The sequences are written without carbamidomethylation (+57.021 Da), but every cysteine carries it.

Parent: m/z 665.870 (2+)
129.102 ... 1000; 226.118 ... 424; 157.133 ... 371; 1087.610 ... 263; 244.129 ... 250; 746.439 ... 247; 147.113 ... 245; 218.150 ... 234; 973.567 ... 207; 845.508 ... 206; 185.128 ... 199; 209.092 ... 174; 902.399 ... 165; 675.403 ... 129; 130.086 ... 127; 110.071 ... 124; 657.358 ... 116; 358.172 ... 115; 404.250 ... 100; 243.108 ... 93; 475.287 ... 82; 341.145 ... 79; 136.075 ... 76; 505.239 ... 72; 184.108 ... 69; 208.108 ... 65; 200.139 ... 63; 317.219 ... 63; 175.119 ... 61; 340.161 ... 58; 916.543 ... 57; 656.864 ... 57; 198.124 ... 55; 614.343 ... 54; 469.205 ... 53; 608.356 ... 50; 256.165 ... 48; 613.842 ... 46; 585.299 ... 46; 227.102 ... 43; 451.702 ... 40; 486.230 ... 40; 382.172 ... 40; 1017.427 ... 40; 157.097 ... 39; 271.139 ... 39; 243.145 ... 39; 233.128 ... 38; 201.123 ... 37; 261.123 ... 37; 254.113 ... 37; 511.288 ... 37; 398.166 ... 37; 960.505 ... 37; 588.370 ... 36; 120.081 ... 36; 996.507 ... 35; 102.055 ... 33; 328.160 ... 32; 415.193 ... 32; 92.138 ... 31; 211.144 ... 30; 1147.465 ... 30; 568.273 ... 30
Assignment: DKNGAVASLASVAK
Assignment confidence: 99%
Competing matches: none close
Modifications: none
Molecular formula: C56H99N17O20
Monoisotopic mass: 1329.7252 Da
Intensity explained: 77%
Bond coverage: 13 of 13
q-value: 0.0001
Protein match: Formate acetyltransferase (pflB, C7G8N9)
Residues whose order the peaks leave open: none
Annotation:
  147.11 y1+
  218.15 y2+
  317.22 y3+
  404.25 y4+
  475.29 y5+
  588.37 y6+
  675.40 y7+
  746.44 y8+
  845.51 y9+
  916.54 y10+
  973.57 y11+
  1087.61 y12+
  608.36 y13++
  244.13 b2+
  358.17 b3+
  415.19 b4+
  486.23 b5+
  585.30 b6+
  129.10 y1-H2O+
  130.09 y1-NH3+
  200.14 y2-H2O+
  201.12 y2-NH3+
  226.12 b2-H2O+
  227.10 b2-NH3+
  340.16 b3-H2O+
  341.15 b3-NH3+
  398.17 b4-NH3+
  469.21 b5-NH3+
  568.27 b6-NH3+
  996.51 b11-H2O+
  656.86 precursor-H2O++
  657.36 precursor-NH3++
  157.13 int. LA-CO
  185.13 int. LA
  243.11 int. NGA
  243.15 int. KN

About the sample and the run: The sample was prepared from Roseburia intestinalis L1-82. Mid-exponential cultures; bead-beating lysis, TCA precipitation, SDS-PAGE cut into five slices, in-gel tryptic digestion, C18 ZipTip desalting; nanoLC-MS/MS on Q Exactive; MaxQuant label-free quantification. Sample conditions: strain: L1-82; genome: PRJNA30005; medium: YCFA with 0.5% glucose; time: mid-exponential phase. The sample was digested using trypsin. The measurements used Q Exactive as the mass spectrometer and HCD for fragmentation.